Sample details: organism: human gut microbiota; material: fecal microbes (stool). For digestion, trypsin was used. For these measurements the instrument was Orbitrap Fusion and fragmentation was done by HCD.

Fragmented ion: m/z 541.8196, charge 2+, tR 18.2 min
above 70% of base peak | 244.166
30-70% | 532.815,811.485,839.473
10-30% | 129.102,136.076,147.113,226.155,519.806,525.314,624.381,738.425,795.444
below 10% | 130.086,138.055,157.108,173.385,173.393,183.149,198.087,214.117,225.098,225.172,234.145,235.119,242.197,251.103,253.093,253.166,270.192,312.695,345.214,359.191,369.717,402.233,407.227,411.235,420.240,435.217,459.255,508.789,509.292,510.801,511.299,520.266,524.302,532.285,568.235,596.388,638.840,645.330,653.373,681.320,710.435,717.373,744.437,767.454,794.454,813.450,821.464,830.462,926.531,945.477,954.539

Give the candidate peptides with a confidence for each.
RLPSAVNTPK, probability 99%

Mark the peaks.
y2+ at 244.166; b8+ at 839.473; precursor-H2O++ at 532.815; b7+ at 738.425; y1-H2O+ at 129.102; b6+ at 624.381; y2-H2O+ at 226.155; b5+ at 525.314; y1+ at 147.113; y3+ at 345.214; b8++ at 420.240; b8-H2O+ at 821.464; a6+ at 596.388; b2+ at 270.192; y8+ at 813.450; y1-NH3+ at 130.086; b8-H2O++ at 411.235; y9+ at 926.531; b6++ at 312.695; b2-NH3+ at 253.166; y4+ at 459.255; y8++ at 407.227; a7+ at 710.435; int(VN) at 214.117; b7++ at 369.717; a2+ at 242.197